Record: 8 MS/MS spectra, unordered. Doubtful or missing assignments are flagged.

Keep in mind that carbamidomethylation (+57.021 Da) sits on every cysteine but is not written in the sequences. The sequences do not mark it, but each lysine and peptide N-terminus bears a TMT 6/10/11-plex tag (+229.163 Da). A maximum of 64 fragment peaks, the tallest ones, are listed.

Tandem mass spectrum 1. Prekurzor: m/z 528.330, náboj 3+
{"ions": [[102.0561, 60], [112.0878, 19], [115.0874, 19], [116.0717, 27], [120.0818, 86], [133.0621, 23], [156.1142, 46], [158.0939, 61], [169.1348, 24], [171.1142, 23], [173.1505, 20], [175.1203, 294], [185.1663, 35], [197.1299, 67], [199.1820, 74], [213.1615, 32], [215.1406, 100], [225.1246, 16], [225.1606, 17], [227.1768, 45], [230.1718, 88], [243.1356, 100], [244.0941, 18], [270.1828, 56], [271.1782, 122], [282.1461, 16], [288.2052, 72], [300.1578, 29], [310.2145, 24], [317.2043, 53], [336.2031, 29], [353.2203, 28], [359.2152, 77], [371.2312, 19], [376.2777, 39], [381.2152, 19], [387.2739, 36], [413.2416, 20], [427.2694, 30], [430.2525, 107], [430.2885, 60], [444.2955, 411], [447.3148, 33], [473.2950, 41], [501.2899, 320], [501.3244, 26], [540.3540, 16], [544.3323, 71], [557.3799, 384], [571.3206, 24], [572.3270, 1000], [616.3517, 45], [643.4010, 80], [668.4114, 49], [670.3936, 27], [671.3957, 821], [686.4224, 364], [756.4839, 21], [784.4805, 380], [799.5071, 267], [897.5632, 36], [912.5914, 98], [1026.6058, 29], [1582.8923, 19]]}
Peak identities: {"175.1203": "y1", "288.2052": "y2", "387.2739": "y3", "444.2955": "y4", "557.3799": "y5", "686.4224": "y6", "799.5071": "y7", "912.5914": "y8", "359.2152": "b1", "430.2525": "b2", "501.2899": "b3", "572.3270": "b4", "671.3957": "b5", "784.4805": "b6", "897.5632": "b7", "1026.6058": "b8", "158.0939": "y1-NH3", "271.1782": "y2-NH3", "427.2694": "y4-NH3", "540.3540": "y5-NH3", "668.4114": "y6-H2O", "473.2950": "a3", "544.3323": "a4", "643.4010": "a5", "756.4839": "a6", "171.1142": "AV internal", "185.1663": "VL-CO internal", "199.1820": "LL-CO internal", "213.1615": "VL internal", "215.1406": "LE-CO internal", "225.1246": "LE-H2O internal", "227.1768": "LL internal", "243.1356": "LE internal", "270.1828": "IGV internal", "282.1461": "EIG-H2O internal", "300.1578": "EIG internal", "413.2416": "LEIG internal", "102.0561": "immonium E", "112.0878": "immonium R-NH3", "230.1718": "intact tag"}
Proposed sequence: EAAAVLLEIGVIR, 99%
Species: Cupriavidus necator

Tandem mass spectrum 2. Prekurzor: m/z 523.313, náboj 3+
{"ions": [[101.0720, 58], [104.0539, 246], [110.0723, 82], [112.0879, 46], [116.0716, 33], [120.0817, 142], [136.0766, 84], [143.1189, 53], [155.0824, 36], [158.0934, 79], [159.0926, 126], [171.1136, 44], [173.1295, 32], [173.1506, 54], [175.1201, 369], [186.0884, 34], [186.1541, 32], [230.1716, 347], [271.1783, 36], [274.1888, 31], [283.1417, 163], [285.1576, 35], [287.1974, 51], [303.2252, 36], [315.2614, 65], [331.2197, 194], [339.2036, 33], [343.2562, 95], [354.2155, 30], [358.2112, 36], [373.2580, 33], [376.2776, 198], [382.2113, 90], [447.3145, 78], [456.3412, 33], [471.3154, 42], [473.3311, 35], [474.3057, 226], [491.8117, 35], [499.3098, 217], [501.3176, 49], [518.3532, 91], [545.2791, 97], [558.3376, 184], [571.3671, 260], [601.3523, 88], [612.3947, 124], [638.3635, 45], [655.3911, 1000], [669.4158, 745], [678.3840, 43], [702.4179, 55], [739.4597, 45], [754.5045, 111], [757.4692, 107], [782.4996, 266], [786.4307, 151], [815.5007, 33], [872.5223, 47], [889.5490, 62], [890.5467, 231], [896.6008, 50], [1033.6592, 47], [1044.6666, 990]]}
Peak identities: {"175.1201": "y1", "274.1888": "y2", "373.2580": "y3", "501.3176": "y4", "558.3376": "y5", "655.3911": "y6", "786.4307": "y7", "331.2197": "b1", "499.3098": "b3", "612.3947": "b4", "669.4158": "b5", "782.4996": "b6", "158.0934": "y1-NH3", "638.3635": "y6-NH3", "303.2252": "a1", "471.3154": "a3", "754.5045": "a6", "143.1189": "LG-CO internal", "155.0824": "PG internal", "171.1136": "LG internal", "186.0884": "GQ internal", "283.1417": "PGQ internal", "285.1576": "GQV internal", "339.2036": "PALG internal", "382.2113": "PGQV internal", "101.0720": "immonium Q", "104.0539": "immonium M", "112.0879": "immonium R-NH3", "230.1716": "intact tag"}
Proposed sequence: TPALGLMPGQVVR, 99%
Species: Cupriavidus necator

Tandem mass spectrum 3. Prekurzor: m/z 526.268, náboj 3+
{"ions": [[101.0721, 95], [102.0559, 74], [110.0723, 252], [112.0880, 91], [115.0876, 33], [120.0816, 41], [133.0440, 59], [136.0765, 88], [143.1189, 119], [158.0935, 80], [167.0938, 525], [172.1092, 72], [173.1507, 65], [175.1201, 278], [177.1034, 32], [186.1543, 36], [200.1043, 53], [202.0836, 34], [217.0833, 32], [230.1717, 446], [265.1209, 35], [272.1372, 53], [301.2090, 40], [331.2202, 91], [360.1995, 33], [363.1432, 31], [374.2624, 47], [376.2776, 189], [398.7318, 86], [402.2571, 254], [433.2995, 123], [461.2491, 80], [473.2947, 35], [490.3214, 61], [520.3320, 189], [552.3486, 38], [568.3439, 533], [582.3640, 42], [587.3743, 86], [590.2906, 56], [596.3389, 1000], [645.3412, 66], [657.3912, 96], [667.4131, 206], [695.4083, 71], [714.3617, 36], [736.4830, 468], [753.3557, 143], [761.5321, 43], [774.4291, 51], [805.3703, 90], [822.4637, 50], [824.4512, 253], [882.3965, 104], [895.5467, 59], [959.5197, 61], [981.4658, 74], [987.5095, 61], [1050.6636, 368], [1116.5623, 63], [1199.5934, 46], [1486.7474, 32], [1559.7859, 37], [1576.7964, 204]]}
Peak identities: none made
Proposed sequence: none found

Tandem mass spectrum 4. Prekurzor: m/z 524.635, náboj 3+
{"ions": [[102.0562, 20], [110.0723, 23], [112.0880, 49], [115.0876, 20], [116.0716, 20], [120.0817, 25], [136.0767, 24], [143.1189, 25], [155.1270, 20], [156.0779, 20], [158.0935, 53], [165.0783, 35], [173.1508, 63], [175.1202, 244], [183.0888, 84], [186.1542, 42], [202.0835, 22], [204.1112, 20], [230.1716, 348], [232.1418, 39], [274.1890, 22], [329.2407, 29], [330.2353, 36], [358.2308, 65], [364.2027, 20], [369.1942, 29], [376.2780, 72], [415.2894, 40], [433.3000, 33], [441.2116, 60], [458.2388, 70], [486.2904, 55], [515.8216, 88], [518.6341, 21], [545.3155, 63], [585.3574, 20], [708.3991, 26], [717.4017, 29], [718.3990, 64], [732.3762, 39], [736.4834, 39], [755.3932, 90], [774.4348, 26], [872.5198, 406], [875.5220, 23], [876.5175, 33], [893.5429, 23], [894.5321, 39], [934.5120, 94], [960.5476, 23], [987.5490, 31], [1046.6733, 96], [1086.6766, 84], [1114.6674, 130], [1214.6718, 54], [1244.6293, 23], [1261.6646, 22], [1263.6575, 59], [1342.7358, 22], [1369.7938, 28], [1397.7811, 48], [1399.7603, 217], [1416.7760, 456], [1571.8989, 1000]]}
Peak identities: {"175.1202": "y1", "458.2388": "y4", "872.5198": "y6", "987.5490": "y7", "1214.6718": "y9", "358.2308": "b1", "486.2904": "b2", "585.3574": "b3", "1114.6674": "b6", "1397.7811": "b9", "158.0935": "y1-NH3", "441.2116": "y4-NH3", "330.2353": "a1", "1086.6766": "a6", "1369.7938": "a9", "518.6341": "prec-H2O^3+", "1571.8989": "prec", "102.0562": "immonium E", "112.0880": "immonium R-NH3", "230.1716": "intact tag"}
Proposed sequence: QQVDGKPGER, 85%
Species: Cupriavidus necator

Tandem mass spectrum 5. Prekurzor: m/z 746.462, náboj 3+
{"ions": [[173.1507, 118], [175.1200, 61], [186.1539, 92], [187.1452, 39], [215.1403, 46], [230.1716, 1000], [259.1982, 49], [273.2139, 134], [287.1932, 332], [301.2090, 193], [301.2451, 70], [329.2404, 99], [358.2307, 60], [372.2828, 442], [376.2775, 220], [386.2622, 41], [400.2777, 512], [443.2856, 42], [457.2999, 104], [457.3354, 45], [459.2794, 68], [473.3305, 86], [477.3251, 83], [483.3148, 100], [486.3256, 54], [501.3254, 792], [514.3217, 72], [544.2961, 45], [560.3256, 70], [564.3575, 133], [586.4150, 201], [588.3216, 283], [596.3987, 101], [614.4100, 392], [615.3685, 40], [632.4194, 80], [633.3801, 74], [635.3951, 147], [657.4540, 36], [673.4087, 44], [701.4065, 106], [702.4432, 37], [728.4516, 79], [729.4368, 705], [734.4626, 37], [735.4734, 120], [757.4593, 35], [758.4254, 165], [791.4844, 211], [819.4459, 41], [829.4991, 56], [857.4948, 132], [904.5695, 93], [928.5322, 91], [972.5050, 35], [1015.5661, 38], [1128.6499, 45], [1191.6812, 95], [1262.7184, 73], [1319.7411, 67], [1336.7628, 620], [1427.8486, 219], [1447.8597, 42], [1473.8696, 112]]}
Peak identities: none made
Proposed sequence: unassigned

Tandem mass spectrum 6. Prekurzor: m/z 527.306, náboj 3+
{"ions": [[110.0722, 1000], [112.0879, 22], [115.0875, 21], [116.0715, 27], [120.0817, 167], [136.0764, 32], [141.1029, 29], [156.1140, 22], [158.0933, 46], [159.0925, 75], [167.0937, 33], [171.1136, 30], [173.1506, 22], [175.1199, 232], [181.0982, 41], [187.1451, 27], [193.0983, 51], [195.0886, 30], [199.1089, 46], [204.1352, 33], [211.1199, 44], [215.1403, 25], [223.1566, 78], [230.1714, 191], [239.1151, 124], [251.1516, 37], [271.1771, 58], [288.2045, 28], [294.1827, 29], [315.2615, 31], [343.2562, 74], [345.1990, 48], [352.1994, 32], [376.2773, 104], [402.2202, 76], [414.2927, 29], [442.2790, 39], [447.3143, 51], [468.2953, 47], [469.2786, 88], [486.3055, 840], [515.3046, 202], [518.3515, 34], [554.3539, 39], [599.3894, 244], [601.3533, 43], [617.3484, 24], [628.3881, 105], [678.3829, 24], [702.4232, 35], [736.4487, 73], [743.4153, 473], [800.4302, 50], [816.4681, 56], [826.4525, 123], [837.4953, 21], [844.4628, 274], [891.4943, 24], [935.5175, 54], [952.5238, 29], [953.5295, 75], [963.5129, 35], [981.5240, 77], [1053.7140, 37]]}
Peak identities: {"175.1199": "y1", "288.2045": "y2", "486.3055": "y4", "599.3894": "y5", "736.4487": "y6", "837.4953": "y7", "952.5238": "y8", "345.1990": "b1", "402.2202": "b2", "515.3046": "b3", "628.3881": "b4", "743.4153": "b5", "844.4628": "b6", "981.5240": "b7", "158.0933": "y1-NH3", "271.1771": "y2-NH3", "468.2953": "y4-H2O", "469.2786": "y4-NH3", "826.4525": "b6-H2O", "963.5129": "b7-H2O", "816.4681": "a6", "953.5295": "a7", "171.1136": "GL internal", "181.0982": "PT-H2O internal", "187.1451": "TI-CO internal", "199.1089": "PT internal", "211.1199": "TH-CO internal", "215.1403": "TI internal", "223.1566": "HI-CO internal", "239.1151": "TH internal", "251.1516": "HI internal", "352.1994": "THI internal", "110.0722": "immonium H", "112.0879": "immonium R-NH3", "230.1714": "intact tag"}
Proposed sequence: DGLLDTHIPTIR, 99%
Species: Cupriavidus necator

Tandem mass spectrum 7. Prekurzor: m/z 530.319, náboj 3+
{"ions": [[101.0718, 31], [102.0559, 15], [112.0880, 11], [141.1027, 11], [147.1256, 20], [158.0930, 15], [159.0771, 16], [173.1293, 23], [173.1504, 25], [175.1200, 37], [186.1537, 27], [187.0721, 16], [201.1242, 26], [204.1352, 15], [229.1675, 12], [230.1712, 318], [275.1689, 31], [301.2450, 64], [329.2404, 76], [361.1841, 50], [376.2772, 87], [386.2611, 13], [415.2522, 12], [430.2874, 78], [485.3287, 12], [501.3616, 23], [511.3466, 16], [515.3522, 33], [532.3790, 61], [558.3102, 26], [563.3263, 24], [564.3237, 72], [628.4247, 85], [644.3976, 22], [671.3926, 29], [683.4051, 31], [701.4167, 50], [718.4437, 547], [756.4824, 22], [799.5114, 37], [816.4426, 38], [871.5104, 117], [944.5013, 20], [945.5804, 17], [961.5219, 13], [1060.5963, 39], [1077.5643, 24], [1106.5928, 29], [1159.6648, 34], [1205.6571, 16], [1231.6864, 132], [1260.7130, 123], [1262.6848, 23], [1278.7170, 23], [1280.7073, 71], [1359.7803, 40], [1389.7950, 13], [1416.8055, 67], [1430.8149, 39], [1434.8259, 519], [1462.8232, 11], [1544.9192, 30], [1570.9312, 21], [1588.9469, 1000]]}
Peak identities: {"376.2772": "y1", "532.3790": "y2", "718.4437": "y4", "961.5219": "y6", "1060.5963": "y7", "1159.6648": "y8", "1260.7130": "y9", "329.2404": "b1", "430.2874": "b2", "628.4247": "b4", "756.4824": "b5", "871.5104": "b6", "515.3522": "y2-NH3", "644.3976": "y3-NH3", "701.4167": "y4-NH3", "816.4426": "y5-NH3", "944.5013": "y6-NH3", "511.3466": "b3-H2O", "301.2450": "a1", "501.3616": "a3", "1588.9469": "prec", "101.0718": "immonium Q", "102.0559": "immonium E", "112.0880": "immonium R-NH3", "230.1712": "intact tag"}
Proposed sequence: VTVVQDGERK, 99%
Species: Cupriavidus necator

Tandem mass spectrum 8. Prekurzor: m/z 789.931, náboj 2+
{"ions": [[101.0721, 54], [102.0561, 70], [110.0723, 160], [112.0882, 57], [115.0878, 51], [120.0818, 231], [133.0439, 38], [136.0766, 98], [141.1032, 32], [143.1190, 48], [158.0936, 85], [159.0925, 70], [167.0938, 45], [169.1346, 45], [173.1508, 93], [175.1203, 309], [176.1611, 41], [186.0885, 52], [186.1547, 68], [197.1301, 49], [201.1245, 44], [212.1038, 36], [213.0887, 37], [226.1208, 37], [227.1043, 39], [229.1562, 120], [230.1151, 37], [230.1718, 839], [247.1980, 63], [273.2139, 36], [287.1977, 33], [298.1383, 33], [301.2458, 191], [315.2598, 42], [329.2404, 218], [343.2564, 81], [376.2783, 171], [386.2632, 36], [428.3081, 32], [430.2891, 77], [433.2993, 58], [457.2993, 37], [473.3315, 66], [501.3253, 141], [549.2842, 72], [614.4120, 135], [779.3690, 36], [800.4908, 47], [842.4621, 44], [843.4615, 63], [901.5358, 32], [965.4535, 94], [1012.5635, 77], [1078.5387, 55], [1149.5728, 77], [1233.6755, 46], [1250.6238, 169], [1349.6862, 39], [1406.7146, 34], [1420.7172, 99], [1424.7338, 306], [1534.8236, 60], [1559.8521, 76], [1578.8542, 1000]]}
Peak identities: {"175.1203": "y1", "549.2842": "y4", "779.3690": "y6", "965.4535": "y7", "1078.5387": "y8", "1149.5728": "y9", "1250.6238": "y10", "329.2404": "b1", "430.2891": "b2", "501.3253": "b3", "614.4120": "b4", "800.4908": "b5", "901.5358": "b6", "158.0936": "y1-NH3", "1012.5635": "b7-H2O", "301.2458": "a1", "473.3315": "a3", "1578.8542": "prec", "102.0561": "immonium E", "112.0882": "immonium R-NH3", "133.0439": "immonium C(cam)", "159.0925": "immonium W", "230.1718": "intact tag"}
Proposed sequence: VTAIWTECLTR, 98%
Species: Cupriavidus necator

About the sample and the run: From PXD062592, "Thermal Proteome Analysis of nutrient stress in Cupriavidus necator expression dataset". This sample is of Cupriavidus necator H16 origin. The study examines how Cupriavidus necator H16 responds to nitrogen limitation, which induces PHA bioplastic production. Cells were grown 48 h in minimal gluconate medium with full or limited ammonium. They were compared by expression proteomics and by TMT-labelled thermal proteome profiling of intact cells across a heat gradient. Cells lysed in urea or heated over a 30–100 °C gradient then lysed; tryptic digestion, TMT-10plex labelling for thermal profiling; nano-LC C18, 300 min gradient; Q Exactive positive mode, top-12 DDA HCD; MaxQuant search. Digestion was done with trypsin. The peptides were measured on Q Exactive. Note that fragments of known charge are reported as if singly charged.